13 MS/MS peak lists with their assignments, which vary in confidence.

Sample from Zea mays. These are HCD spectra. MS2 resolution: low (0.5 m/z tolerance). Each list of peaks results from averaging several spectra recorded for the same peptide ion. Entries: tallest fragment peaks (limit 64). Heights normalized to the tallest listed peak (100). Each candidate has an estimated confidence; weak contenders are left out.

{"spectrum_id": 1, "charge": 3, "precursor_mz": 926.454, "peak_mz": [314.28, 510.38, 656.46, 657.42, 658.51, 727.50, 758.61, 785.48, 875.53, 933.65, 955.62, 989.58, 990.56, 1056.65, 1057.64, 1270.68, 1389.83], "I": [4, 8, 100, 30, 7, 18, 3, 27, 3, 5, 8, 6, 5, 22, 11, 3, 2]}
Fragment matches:
y(6) 656.46
y(6) isotope 657.42
b(7) 785.48
y(10) 1056.65
y(7) 727.50
y(10) isotope 1057.64
y(9) 955.62
b(9) 989.58
b(9) isotope 990.56
b(13)-H2O 1389.83
Top candidate: EREEAAVFGSETTTNVTDLAPPTDVK (0.60)

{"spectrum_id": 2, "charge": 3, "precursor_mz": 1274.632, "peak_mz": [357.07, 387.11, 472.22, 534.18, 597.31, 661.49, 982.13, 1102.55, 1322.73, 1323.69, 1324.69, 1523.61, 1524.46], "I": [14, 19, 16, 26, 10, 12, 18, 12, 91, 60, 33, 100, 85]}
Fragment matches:
y(28) 2+ 1523.61
y(13) 1322.73
y(13) isotope 1323.69
y(18) 2+ 982.13
y(8) 2+ or a(5) 472.22
y(3)-H2O 357.07
y(30)-H2O 3+ or y(30)-NH3 3+ 1102.55
Top candidate: ALEDAFEPLGISDWN[Deamidated]SIFWVAHPGGPAILDQVEAR (0.50); alternatively ALEDAFEPLGISDWNSIFWVAHPGGPAILDQ[Deamidated]VEAR (0.10)
Positional isomers that this scan does not fully resolve.

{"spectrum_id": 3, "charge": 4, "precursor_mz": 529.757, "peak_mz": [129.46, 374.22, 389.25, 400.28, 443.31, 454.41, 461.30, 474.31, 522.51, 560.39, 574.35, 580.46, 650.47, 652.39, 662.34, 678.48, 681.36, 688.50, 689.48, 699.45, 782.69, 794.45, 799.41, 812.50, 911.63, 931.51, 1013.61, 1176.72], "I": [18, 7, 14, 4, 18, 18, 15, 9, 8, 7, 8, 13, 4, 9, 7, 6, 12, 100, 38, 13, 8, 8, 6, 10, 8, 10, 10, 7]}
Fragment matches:
y(6) 688.50
y(6) isotope 689.48
y(4) 454.41
b(3) 389.25
y(9) 1013.61
a(6) 652.39
y(5)-NH3 574.35
y(14) 3+ 522.51
y(10) 1176.72
b(6)-H2O 662.34
a(7) 799.41
Top candidate: DC[Carbamidomethyl]LYGAFIYSTHPHAHVK (0.90)
Modified residues: carbamidomethylation on C2

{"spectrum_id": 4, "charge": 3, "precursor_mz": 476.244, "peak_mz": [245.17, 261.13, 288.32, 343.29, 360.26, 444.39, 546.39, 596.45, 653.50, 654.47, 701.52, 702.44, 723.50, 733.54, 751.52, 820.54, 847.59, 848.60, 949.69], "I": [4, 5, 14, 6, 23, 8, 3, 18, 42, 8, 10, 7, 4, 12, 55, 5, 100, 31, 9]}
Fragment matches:
y(8) 847.59
y(6) 653.50
y(8) isotope 848.60
y(5) 596.45
y(7)-NH3 733.54
y(6) isotope 654.47
y(3) 343.29
Top candidate: DMTMTPPGPRPVK (0.90)
Modified residues: none

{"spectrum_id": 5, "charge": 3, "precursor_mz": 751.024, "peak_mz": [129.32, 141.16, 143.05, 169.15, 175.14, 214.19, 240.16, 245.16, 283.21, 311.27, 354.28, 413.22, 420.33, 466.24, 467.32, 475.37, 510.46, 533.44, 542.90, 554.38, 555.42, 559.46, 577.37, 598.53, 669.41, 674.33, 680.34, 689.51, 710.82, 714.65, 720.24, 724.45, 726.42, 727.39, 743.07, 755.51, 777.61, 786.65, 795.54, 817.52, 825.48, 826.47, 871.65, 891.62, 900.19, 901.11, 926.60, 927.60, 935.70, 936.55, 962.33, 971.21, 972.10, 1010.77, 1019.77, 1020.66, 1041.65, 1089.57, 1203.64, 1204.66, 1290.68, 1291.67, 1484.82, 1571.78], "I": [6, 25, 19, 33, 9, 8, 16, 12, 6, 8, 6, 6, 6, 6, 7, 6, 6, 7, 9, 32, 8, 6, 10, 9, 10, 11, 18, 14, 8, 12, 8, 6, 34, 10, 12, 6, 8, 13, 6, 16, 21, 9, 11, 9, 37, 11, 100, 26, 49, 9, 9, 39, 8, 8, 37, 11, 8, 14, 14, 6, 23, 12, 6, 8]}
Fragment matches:
y(8) 926.60
y(18) 2+ 935.70
y(19) 2+ 971.21
y(17) 2+ 900.19
y(20) 2+ 1019.77
y(6) 726.42
y(4) 554.38
y(8) isotope 927.60
y(11) 1290.68
y(7) 825.48
b(2) 143.05
y(20) 3+ or b(9) 680.34
y(10) 1203.64
y(9) 1089.57
y(14) 2+ 786.65
y(12) 2+ 714.65
y(11) isotope 1291.67
y(13) 2+ 743.07
y(16) 2+ 871.65
y(5) 669.41
y(6) isotope 727.39
y(1) 175.14
y(7) isotope 826.47
y(14) 1571.78
y(4) isotope 555.42
y(20)-H2O 2+ 1010.77
b(4) 311.27
b(3) 214.19
y(14)-H2O 2+ 777.61
y(13) 1484.82
b(7) 510.46
a(5) 354.28
y(10) isotope 1204.66
a(4) 283.21
Top candidate: AAAPAAGGISGHSNYTVGDFMTR (0.99)
Modified residues: none

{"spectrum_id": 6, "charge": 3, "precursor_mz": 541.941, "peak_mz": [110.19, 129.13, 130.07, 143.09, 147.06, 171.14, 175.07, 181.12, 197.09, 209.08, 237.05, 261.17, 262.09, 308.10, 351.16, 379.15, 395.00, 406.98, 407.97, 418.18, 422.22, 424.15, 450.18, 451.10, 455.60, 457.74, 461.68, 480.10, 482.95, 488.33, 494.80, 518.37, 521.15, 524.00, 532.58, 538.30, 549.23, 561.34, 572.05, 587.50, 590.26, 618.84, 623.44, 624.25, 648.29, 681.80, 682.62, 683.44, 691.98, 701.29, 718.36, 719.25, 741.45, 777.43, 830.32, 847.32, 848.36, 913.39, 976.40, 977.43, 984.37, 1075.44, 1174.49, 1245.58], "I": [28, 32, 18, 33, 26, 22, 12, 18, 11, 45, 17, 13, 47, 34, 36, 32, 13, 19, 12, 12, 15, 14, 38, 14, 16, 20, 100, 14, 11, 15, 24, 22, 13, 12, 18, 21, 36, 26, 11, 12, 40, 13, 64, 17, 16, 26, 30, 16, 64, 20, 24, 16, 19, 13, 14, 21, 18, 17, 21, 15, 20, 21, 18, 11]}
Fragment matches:
y(12) 3+ 461.68
y(11) 2+ 623.44
y(12) 2+ 691.98
y(2) 262.09
y(5) 590.26
b(5) 450.18
a(4) 351.16
b(6) 549.23
b(2) 143.09
b(4) 379.15
y(1)-H2O 129.13
b(13) 2+ 681.80
y(1) 147.06
y(13) 3+ 494.80
y(6) 718.36
y(7) 847.32
y(8) 976.40
y(9) 2+ 538.30
y(9) 1075.44
y(6)-NH3 701.29
y(13) 2+ 741.45
y(10) 1174.49
b(7) 648.29
y(8) isotope 977.43
a(5) 422.22
b(5) isotope 451.10
y(7)-NH3 830.32
y(7) 2+ 424.15
y(11) 1245.58
Top candidate: AAVHAVVEEQGRDDK (0.99)
Modified residues: none

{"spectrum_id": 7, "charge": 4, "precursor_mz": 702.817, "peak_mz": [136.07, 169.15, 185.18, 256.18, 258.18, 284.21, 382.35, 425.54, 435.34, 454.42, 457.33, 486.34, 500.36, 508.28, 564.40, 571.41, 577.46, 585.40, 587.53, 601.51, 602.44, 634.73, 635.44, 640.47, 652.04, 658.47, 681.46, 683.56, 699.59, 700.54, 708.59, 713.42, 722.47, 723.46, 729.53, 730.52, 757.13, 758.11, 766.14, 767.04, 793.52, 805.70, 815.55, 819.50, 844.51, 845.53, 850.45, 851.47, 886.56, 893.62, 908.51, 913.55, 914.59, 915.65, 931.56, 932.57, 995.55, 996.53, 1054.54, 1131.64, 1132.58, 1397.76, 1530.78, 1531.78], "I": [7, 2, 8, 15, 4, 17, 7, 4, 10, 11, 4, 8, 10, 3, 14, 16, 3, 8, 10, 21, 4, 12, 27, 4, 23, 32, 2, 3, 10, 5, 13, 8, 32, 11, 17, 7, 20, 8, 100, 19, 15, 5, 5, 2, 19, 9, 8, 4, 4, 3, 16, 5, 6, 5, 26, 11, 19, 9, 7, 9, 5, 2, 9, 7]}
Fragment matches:
b(13) 2+ 766.14
y(6) 722.47
y(5) 635.44
b(11) 2+ 652.04
b(10) 2+ 601.51
b(13)-H2O 2+ 757.13
y(9) 995.55
y(8) 908.51
y(7) 793.52
y(4) 564.40
b(12) 2+ 708.59
b(16) 3+ 634.73
b(8) 2+ 454.42
y(6) isotope 723.46
b(12)-H2O 2+ or y(18) 3+ 699.59
y(3) 435.34
b(13) 1530.78
y(9) isotope 996.53
b(5) 585.40
b(7) 850.45
b(6) 713.42
b(3)-H2O 382.35
b(13) isotope 1531.78
b(9) 1054.54
b(14)-H2O 2+ 805.70
b(7) isotope 851.47
b(4) 457.33
b(12)-H2O 1397.76
Top candidate: DFHGQQHGFFTIDPWSDASAELM[Oxidation]R (0.99)
Modified residues: oxidation on M23

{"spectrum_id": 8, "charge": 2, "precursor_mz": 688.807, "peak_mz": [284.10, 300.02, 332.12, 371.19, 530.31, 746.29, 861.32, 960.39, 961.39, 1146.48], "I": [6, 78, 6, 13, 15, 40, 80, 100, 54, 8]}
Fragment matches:
y(8) 960.39
y(7) 861.32
b(3)-H2O 300.02
y(8) isotope 961.39
y(6) 746.29
y(9) 2+ 530.31
y(10) 1146.48
Top candidate: DDSVVDDYHGVR (0.90)
Modified residues: none

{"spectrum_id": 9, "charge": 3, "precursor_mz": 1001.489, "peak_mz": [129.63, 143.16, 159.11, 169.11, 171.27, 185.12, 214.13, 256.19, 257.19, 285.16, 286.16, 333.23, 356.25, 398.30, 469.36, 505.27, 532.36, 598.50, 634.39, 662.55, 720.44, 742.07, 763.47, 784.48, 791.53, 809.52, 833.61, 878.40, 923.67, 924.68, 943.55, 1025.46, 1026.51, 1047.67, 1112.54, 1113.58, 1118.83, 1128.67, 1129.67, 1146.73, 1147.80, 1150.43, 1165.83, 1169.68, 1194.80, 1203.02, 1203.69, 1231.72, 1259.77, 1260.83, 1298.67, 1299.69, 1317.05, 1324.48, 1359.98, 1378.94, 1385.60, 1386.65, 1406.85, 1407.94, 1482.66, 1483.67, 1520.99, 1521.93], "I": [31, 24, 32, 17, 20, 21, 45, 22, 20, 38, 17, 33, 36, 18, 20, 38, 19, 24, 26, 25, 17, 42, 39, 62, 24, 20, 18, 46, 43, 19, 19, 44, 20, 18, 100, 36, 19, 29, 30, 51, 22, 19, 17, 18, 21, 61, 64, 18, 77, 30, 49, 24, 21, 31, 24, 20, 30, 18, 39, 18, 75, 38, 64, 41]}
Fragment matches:
y(10) 1112.54
b(13) 1259.77
y(13) 1482.66
b(15) 1520.99
y(21) 2+ 1203.02
b(12) 1146.73
y(11) 1298.67
y(8) 878.40
b(3) 214.13
y(9) 1025.46
y(13) 2+ 742.07
b(15) isotope 1521.93
y(7) 763.47
b(14) 1406.85
y(13) isotope 1483.67
y(5) 505.27
b(4) 285.16
b(5) 356.25
y(10) isotope 1113.58
y(3) 333.23
immonium W 159.11
y(23) 2+ 1324.48
y(12) 1385.60
b(13) isotope 1260.83
b(12)-NH3 1129.67
b(12)-H2O 1128.67
y(6) 634.39
y(11) isotope 1299.69
b(7) 598.50
b(2) 143.16
y(24) 2+ 1359.98
b(12) isotope 1147.80
y(9) isotope 1026.51
b(6) 469.36
b(16) 2+ 809.52
b(11) 1047.67
y(12) isotope 1386.65
b(14) isotope 1407.94
b(9)-H2O 833.61
Top candidate: AAAAALEPRPVVLFNPSWSFDEEGDGEK (0.99)
Modified residues: none

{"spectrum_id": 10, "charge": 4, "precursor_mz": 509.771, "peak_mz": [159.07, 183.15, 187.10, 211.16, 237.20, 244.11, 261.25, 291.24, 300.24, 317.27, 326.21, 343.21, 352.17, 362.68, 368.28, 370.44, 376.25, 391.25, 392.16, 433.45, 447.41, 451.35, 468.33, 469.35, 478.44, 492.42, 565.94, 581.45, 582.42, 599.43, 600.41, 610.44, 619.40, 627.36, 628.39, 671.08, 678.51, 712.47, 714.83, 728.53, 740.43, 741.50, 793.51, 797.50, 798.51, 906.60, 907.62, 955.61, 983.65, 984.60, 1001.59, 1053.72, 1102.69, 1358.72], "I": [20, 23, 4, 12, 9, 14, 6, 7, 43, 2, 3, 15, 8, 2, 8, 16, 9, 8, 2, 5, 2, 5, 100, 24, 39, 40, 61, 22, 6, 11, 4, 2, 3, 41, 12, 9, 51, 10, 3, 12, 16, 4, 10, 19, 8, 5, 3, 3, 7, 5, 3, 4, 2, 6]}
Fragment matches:
y(4) 468.33
b(9) 2+ 565.94
y(6) 678.51
b(5) 627.36
b(8) 2+ 492.42
y(4) isotope 469.35
y(5) 581.45
immonium W 159.07
b(7) 797.50
b(6) 740.43
b(3) 343.21
b(2)-NH3 211.16
b(5) isotope 628.39
b(12) 2+ 728.53
a(5) 599.43
y(7) 793.51
a(6) 712.47
b(11)-H2O 2+ 671.08
b(7) isotope 798.51
y(9) 3+ or y(3)-NH3 352.17
y(5) 2+ 291.24
y(5) isotope 582.42
b(11) 1358.72
y(8) 906.60
y(4)-NH3 451.35
b(6) isotope 741.50
y(9) 1053.72
b(3)-NH3 326.21
y(8) isotope 907.62
Top candidate: ARDFHLGWFLDPIVHGR (0.99)
Modified residues: none

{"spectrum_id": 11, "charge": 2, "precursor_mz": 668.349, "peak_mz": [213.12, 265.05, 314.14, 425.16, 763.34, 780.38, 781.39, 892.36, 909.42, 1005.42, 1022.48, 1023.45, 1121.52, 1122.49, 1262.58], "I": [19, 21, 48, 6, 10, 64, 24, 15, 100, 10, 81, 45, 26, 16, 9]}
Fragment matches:
y(8) 909.42
y(9) 1022.48
y(7) 780.38
b(3) 314.14
y(9) isotope 1023.45
y(10) 1121.52
y(7) isotope 781.39
y(10) isotope 1122.49
y(8)-NH3 892.36
y(7)-NH3 763.34
y(9)-NH3 1005.42
Top candidate: DVVLENFSVSAR (0.90)
Modified residues: none

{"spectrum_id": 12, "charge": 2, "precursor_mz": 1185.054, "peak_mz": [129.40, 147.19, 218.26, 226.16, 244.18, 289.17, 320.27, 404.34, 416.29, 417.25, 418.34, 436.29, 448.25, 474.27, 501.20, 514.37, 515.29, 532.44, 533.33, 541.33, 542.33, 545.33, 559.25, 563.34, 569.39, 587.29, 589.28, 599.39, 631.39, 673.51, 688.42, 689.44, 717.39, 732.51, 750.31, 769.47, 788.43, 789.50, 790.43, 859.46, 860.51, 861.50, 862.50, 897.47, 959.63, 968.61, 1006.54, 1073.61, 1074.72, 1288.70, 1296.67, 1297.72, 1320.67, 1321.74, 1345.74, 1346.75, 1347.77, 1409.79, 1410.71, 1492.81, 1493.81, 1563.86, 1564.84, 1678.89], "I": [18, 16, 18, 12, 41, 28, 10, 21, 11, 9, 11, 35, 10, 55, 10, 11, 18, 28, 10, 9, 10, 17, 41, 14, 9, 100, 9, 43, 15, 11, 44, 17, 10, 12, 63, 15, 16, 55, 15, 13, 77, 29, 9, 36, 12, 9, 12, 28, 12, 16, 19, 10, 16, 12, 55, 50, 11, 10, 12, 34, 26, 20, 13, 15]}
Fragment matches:
y(9) 860.51
y(14) 1345.74
y(8) 789.50
y(14) isotope 1346.75
y(7) 688.42
b(3) 244.18
y(15) 1492.81
y(9) isotope 861.50
y(3) 289.17
y(11) 1073.61
y(5) 532.44
y(15) isotope 1493.81
y(4) 404.34
y(16) 1563.86
b(13) 1296.67
y(5)-NH3 515.29
y(2) 218.26
b(6)-H2O 545.33
y(7) isotope 689.44
y(1) 147.19
b(8)-H2O 788.43
y(13) 1288.70
y(8) isotope 790.43
y(6) 631.39
y(17) 1678.89
b(6) 563.34
y(16) isotope 1564.84
b(9)-H2O 859.46
b(10)-H2O 1006.54
b(14) 1410.71
y(11) isotope 1074.72
y(10) 959.63
b(3)-H2O 226.16
y(14) 2+ or b(7)-H2O 673.51
y(5)-H2O 514.37
b(13) isotope 1297.72
b(5) 448.25
y(5) isotope 533.33
Top candidate: AATFGDQDAFGSQNVATGVQDAAK (0.99)
Modified residues: none

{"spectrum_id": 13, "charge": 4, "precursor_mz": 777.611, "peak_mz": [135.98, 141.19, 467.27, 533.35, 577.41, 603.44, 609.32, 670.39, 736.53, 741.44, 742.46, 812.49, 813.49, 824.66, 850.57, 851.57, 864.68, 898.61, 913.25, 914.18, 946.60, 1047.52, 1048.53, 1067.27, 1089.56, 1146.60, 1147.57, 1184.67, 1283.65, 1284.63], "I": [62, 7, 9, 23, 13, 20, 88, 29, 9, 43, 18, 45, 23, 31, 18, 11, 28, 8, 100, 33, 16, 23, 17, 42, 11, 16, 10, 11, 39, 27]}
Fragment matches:
y(16) 2+ 913.25
y(16) 3+ 609.32
immonium Y 135.98
y(7) 812.49
y(6) 741.44
b(19) 2+ 1067.27
b(11) 1283.65
b(15) 2+ 824.66
y(5) 670.39
y(15) 2+ 864.68
b(11) isotope 1284.63
b(9) 1047.52
y(4) 533.35
y(7) isotope 813.49
y(6) isotope 742.46
b(9) isotope 1048.53
b(10) 1146.60
y(9) 1089.56
b(10) isotope 1147.57
Top candidate: DGFEEEKPDVHPPAVLEENYAAHEEQK (0.90)
Modified residues: none